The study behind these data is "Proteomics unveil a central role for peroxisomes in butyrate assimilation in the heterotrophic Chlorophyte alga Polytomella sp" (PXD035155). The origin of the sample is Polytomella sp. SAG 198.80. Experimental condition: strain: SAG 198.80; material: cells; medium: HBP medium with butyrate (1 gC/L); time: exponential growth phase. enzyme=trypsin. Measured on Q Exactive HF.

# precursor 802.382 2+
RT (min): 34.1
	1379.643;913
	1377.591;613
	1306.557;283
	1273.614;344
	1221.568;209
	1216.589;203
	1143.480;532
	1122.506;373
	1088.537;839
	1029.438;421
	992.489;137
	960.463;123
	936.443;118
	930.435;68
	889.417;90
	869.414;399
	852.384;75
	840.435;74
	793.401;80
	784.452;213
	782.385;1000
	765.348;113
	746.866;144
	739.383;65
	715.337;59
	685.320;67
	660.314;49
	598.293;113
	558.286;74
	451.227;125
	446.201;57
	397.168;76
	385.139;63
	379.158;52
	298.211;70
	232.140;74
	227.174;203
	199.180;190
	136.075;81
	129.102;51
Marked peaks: 129.10 y1-18, 136.08 immonium Y, 199.18 a2, 227.17 b2, 298.21 b3, 446.20 int(PSFN), 451.23 y3, 558.29 b5-17, 598.29 y4, 685.32 y5, 765.35 y6-17, 782.39 y6, 852.38 y7-17, 869.41 y7, 1029.44 y8, 1143.48 y9, 1306.56 y10, 1377.59 y11
Interpretation: LLAYNC[Carbamidomethyl]SPSFNW[Trp->Kynurenin]K (strong, 90%)
Bonds covered: 9 of 12 | Source protein: Isocitrate lyase (PPAR00522_LOCUS6381, A0A7S0YDB3) | Precursor neutral mass: 1602.749 Da